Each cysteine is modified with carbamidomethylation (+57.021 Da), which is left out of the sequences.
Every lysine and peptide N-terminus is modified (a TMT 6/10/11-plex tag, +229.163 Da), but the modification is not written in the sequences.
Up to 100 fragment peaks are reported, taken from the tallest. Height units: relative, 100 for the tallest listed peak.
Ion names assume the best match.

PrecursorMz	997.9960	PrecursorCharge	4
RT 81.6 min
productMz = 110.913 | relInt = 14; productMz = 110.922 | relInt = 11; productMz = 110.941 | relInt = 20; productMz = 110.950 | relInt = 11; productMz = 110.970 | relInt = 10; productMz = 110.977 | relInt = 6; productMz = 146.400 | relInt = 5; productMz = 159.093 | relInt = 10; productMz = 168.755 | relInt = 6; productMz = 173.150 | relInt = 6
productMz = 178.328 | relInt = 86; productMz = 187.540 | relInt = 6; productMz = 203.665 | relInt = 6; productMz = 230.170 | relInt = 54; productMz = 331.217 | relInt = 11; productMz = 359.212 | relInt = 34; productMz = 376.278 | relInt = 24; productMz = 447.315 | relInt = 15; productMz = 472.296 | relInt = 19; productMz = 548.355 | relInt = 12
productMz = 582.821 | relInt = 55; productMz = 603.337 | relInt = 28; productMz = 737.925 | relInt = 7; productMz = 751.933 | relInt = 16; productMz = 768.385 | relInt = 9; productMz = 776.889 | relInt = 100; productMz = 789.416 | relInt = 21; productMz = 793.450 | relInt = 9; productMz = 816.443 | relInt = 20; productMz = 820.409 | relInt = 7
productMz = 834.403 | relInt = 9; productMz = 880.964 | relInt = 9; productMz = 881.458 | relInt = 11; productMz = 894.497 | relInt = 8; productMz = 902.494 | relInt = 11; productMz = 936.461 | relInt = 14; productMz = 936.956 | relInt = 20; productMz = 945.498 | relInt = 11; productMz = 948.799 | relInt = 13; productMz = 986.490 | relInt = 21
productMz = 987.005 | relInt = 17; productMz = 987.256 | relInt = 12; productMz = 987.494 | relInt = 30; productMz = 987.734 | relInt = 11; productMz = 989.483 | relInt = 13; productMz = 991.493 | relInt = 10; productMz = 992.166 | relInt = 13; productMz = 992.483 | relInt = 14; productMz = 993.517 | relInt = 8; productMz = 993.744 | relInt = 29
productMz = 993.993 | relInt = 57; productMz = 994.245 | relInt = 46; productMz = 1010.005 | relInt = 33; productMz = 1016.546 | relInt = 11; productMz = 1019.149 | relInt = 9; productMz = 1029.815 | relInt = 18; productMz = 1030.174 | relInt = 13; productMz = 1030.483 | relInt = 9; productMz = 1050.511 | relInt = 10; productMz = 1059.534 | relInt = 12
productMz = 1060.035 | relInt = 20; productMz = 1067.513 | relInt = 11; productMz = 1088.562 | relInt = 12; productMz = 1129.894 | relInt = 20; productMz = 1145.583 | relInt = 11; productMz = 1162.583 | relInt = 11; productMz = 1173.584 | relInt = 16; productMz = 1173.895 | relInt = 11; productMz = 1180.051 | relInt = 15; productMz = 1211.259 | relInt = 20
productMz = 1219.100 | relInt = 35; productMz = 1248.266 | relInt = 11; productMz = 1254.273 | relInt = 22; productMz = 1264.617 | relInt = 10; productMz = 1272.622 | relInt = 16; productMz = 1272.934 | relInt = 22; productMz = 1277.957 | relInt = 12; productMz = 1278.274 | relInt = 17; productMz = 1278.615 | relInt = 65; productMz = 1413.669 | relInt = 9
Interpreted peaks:
159.09: immonium W
230.17: tag ion
331.22: a1
359.21: b1
376.28: y1
447.32: y2
472.30: b2
548.36: y3
582.82: y8^2
603.34: b3
751.93: b8^2
768.39: y11-NH3^2
776.89: y11^2
789.42: b4
793.45: y5
816.44: b9^2
834.40: y12^2
880.96: b10^2
881.46: b10^2 isotope
894.50: y6
902.49: b5
936.46: y14^2
936.96: y14^2 isotope
945.50: b11^2
948.80: y20^3
991.49: y7-NH3
993.74: precursor-NH3^4
993.99: precursor-NH3^4 isotope
994.25: precursor-NH3^4 2nd isotope
1010.01: b12^2
1016.55: b6
1029.82: y22^3
1050.51: y16^2
1059.53: b13^2
1060.04: b13^2 isotope
1067.51: y23^3
1145.58: b7
1219.10: b16^2
1413.67: y20-H2O^2
Hits: {"ELMWLNEKEEEEVGFDWSDRNTNMTAK": "confident"}
Mods: only the fixed ones
Intensity explained: 57%
Cleavages seen: 21 of 26
From protein: Plectin (PLEC, Q15149)
Residues the ladder does not order: G14-F15, W17-D19, R20-N21, N23-M24

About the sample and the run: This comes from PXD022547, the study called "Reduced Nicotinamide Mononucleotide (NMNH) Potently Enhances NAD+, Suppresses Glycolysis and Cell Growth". The sample comes from Homo sapiens. The peptides come from proteins digested with trypsin. Which instrument and fragmentation? Orbitrap Fusion Lumos and HCD.